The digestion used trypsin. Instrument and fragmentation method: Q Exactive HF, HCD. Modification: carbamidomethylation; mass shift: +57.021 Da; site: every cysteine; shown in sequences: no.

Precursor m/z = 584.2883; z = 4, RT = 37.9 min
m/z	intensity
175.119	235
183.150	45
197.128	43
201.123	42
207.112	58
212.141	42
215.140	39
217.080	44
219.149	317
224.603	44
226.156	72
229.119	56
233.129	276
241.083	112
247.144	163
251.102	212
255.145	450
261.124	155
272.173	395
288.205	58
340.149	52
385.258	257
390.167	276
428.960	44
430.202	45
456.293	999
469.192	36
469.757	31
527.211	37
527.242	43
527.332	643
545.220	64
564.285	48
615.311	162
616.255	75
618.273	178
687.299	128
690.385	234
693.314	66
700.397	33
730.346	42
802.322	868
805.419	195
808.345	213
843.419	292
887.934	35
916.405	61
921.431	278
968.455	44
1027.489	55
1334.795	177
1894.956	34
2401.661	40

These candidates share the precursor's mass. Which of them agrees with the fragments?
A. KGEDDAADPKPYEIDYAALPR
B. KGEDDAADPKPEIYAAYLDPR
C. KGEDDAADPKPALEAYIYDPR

KGEDDAADPKPYEIDYAALPR, candidate A. In terms of matched b and y ions, the counts are 13 for A, 9 for B and 8 for C.

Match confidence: almost certain
Peak identities: 175.119 is y1 | 272.173 is y2 | 385.258 is y3 | 456.293 is y4 | 527.332 is y5 | 690.385 is y6 | 805.419 is y7 | 430.202 is b4 | 545.220 is b5 | 616.255 is b6 | 687.299 is b7 | 802.322 is b8 | 1027.489 is b10 | 255.145 is y2-17 | 527.211 is b5-18 | 201.123 is ID-28 internal | 226.156 is PK internal | 229.119 is ID internal | 233.129 is PY-28 internal | 261.124 is PY internal | 390.167 is PYE internal | 615.311 is PKPYE internal